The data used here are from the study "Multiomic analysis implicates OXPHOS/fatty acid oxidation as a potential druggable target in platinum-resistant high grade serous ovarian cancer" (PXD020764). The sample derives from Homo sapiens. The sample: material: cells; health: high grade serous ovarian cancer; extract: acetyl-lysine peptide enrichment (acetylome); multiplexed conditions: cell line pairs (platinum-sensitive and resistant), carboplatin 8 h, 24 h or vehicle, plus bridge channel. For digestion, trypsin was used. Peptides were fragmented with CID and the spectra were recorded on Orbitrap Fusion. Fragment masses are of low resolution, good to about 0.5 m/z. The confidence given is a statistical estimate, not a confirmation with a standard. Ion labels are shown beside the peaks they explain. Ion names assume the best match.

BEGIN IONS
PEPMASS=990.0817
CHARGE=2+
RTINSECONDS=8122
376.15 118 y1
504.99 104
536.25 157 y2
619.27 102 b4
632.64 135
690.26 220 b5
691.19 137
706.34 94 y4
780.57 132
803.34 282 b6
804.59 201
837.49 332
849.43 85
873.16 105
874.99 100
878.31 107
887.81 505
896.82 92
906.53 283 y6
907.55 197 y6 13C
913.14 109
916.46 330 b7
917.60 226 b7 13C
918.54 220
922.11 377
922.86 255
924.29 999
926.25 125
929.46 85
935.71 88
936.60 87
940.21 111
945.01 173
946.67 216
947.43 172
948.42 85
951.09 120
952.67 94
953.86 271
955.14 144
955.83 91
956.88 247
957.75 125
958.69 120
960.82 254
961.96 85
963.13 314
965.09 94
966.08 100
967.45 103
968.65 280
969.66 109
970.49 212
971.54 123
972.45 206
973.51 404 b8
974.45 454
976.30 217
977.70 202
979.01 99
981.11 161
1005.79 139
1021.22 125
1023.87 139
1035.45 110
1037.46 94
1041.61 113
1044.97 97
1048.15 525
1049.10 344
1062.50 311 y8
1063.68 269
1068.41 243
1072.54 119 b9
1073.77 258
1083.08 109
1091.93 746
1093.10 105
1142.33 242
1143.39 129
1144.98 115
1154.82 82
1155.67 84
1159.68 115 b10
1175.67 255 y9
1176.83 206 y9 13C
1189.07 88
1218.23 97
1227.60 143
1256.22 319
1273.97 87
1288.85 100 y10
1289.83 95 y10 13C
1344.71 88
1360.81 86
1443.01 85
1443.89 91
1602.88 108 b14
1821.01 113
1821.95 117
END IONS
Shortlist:
  (+229.16)-FGANAILGVSLAVC(+57.02)K(+229.16) as its M+1 isotope 90%
PTMs: a TMT 6/10/11-plex tag on the N-terminus, carbamidomethylation on C14 and a TMT 6/10/11-plex tag on K15
Calculated mass: 1977.1487 Da
Share of listed intensity explained: 20%